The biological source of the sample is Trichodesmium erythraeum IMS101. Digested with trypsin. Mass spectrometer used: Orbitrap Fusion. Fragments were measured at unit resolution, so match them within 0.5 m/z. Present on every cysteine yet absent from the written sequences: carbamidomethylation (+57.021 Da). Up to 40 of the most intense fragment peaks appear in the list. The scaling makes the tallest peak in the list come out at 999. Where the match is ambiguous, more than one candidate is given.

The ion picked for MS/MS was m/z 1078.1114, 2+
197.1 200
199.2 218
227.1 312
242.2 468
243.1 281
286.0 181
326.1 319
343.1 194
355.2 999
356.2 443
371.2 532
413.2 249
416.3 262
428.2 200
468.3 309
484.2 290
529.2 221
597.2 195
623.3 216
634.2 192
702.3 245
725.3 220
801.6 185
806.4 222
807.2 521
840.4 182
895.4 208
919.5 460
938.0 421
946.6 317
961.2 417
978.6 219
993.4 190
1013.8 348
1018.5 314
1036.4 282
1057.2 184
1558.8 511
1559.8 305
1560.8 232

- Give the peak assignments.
  416.3	y(4)
529.2	y(5) +L
806.4	y(7) +NY
919.5	y(8) +L
1018.5	y(9) +V
1558.8	y(14)
227.1	b(2) +II
355.2	b(3) +Q
468.3	b(4) +L
597.2	b(5) +E
242.2	y(2)-H2O
199.2	a(2)
1559.8	y(14) isotope

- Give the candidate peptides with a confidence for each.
  IIQLEPNNSQVLNYLGVLK - 0.99

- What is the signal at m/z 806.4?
  Peak m/z 806.4 -> y(7): the last 7 residues (NYLGVLK), charge 1+.

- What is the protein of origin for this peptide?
  TPR repeat (Tery_1518, Q115M2), residues 49 to 67.